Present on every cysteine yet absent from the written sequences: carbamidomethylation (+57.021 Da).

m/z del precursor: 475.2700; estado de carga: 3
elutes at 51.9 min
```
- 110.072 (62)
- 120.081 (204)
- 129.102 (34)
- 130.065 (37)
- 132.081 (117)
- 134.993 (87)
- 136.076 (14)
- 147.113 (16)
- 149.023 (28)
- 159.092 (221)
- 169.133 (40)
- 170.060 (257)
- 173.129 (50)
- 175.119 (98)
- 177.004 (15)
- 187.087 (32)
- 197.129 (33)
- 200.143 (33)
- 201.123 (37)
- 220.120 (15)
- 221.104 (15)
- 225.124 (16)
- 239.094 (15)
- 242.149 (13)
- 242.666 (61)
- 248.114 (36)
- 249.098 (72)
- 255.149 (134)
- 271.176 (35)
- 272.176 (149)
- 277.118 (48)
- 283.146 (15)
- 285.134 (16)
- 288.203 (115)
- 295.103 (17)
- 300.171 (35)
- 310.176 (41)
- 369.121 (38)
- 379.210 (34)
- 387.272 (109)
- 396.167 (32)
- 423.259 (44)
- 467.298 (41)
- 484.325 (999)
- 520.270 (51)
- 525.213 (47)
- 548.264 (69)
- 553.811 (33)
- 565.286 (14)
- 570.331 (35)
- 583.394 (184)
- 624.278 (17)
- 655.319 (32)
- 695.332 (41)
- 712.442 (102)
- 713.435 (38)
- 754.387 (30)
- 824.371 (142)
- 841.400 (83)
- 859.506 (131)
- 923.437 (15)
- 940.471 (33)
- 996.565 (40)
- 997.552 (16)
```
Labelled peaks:
ion	m/z
y1+	175.119
y2+	288.203
y3+	387.272
y4+	484.325
y4++	242.666
y5+	583.394
y6+	712.442
y7+	859.506
y8+	996.565
b2+	300.171
b4+	565.286
b4++	283.146
b6+	841.400
b7+	940.471
y2-NH3+	271.176
y4-NH3+	467.298
y9-H2O++	553.811
b4-NH3+	548.264
b5-NH3+	695.332
b6-NH3+	824.371
b7-NH3+	923.437
a2+	272.176
internal-VP-CO	169.133
internal-VP	197.129
internal-LQ	242.149
internal-FE	277.118
internal-HF	285.134
internal-LQH	379.210
H immonium	110.072
F immonium	120.081
W immonium	159.092
Match: WLQHFEVPVLR [0.90]
Chemical formula: C69H102N18O15
Explained intensity: 68%
Bonds covered: 9 of 10
Taxon: Homo sapiens
Observed mass: 1422.788 Da
Order not fixed by the main ion series: W1-L2

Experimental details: The sample material stems from Homo sapiens. Fragmented using HCD.